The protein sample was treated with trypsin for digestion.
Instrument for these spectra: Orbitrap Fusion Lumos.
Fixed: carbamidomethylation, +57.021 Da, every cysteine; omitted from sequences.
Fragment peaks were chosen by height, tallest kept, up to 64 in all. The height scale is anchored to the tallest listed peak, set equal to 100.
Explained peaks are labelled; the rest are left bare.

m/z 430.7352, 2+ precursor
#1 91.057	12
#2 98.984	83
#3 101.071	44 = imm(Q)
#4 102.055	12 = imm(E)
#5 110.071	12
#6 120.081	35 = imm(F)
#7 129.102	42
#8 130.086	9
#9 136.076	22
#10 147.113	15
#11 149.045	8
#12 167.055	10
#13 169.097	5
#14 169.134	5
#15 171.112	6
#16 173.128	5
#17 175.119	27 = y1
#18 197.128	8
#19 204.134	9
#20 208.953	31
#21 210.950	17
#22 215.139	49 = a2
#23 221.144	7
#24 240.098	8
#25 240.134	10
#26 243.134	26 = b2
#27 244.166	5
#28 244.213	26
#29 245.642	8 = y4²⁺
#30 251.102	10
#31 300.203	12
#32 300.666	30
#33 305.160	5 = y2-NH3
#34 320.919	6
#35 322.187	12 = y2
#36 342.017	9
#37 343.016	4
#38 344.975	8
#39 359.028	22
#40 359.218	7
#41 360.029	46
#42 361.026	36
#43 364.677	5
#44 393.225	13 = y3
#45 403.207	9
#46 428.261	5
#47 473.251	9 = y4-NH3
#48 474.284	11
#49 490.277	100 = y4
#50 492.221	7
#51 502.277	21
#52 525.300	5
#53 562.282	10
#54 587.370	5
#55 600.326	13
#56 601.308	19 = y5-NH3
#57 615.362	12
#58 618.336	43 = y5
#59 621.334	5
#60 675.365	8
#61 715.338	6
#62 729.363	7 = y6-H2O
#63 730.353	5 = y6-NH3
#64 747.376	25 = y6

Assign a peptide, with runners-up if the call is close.
LEQPAFR
Confidence: firm

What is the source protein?
Rho guanine nucleotide exchange factor, putative (EHI_039480, C4M8C8), residues 45 to 51.

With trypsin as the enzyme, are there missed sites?
None.